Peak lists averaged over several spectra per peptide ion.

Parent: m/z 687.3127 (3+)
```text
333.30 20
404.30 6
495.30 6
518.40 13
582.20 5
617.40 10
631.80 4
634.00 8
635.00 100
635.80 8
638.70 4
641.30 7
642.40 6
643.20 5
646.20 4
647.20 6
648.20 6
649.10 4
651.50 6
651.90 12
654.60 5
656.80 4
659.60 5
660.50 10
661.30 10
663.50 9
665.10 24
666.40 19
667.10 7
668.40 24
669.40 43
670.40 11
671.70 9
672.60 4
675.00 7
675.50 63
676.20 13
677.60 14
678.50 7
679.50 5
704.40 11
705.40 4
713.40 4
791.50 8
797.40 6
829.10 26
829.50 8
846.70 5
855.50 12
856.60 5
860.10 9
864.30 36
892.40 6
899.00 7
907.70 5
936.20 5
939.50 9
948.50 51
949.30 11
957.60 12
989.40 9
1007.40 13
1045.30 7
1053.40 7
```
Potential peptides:
- YC[+57.0215]GNSTPSSVDTSSNVASVK | 99%
Modified residues: carbamidomethylation on C2; Molecular formula: C83H134N24O35S; Share of listed intensity explained: 43%; Organism: Rattus norvegicus; Residues whose order the peaks leave open: Y1-S5, T6-V10, N15-V16, S18-V19
Explained peaks: 333.30 y3, 404.30 y4, 518.40 b10-H2O++, 582.20 b5, 617.40 y6, 635.00 b12++, 704.40 y7, 705.40 y7 isotope, 791.50 y8, 829.10 b16++, 855.50 b17-H2O++, 860.10 y18-H2O++, 864.30 b17++, 892.40 y9, 948.50 b19-H2O++, 957.60 b19++, 1007.40 y10, 1053.40 b10

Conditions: Derived from Rattus norvegicus. The experiment used CID for fragmentation. Fragment m/z values are accurate only to about 0.5.